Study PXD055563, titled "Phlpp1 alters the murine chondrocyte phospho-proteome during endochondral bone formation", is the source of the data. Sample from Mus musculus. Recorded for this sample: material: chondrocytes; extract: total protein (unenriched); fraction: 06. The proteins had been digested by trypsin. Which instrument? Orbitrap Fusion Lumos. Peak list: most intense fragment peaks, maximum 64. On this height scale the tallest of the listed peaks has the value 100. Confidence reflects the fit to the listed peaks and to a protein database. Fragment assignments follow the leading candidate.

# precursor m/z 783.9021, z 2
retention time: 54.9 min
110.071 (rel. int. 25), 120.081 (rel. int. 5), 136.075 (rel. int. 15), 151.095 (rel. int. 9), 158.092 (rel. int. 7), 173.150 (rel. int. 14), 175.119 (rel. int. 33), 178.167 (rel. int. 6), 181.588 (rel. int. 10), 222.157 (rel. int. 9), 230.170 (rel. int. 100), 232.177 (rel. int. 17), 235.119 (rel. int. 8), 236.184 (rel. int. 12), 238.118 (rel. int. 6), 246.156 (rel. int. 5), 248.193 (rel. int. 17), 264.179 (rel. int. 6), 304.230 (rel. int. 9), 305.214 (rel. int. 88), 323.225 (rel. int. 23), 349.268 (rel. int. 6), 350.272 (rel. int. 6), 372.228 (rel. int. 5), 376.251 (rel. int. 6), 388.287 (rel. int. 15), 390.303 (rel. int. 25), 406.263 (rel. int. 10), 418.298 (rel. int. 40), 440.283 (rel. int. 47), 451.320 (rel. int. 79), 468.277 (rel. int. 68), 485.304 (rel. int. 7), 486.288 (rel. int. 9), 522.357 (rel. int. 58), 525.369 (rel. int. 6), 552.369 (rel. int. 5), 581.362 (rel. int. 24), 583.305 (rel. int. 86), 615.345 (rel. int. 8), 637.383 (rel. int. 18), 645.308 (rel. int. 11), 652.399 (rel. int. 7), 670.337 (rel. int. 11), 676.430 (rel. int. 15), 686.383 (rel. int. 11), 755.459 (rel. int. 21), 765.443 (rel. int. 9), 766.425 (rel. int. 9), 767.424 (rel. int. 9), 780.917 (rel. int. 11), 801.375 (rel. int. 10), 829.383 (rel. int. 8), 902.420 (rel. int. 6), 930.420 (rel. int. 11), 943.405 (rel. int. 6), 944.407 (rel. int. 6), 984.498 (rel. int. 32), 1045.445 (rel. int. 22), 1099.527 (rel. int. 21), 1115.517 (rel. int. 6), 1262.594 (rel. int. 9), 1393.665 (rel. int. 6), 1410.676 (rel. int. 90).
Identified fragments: 136.075 (immonium Y) | 305.214 (intact tag) | 440.283 (a1) | 451.320 (y1) | 468.277 (b1) | 522.357 (y2) | 583.305 (b2) | 637.383 (y3) | 670.337 (b3) | 766.425 (y4) | 801.375 (b4) | 902.420 (a5) | 930.420 (b5) | 984.498 (y6) | 1045.445 (b6) | 1099.527 (y7)
Match: [TMTpro]-YN[Deamidated]SMEDAK[TMTpro]
Reliability: 99%
Also possible: none close
PTMs: a TMTpro tag on the N-terminus, deamidation on N2 and a TMTpro tag on K8 | Theoretical neutral mass: 1565.7893 Da | Precursor error: +0.3 ppm | Share of listed intensity explained: 45% | Cleavages seen: 7 of 7 | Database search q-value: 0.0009 | Protein: Thioredoxin domain-containing protein 5 (Txndc5, Q91W90) | Protein positions: 92-99 | Organism: Mus musculus | Stretches of unproven order: none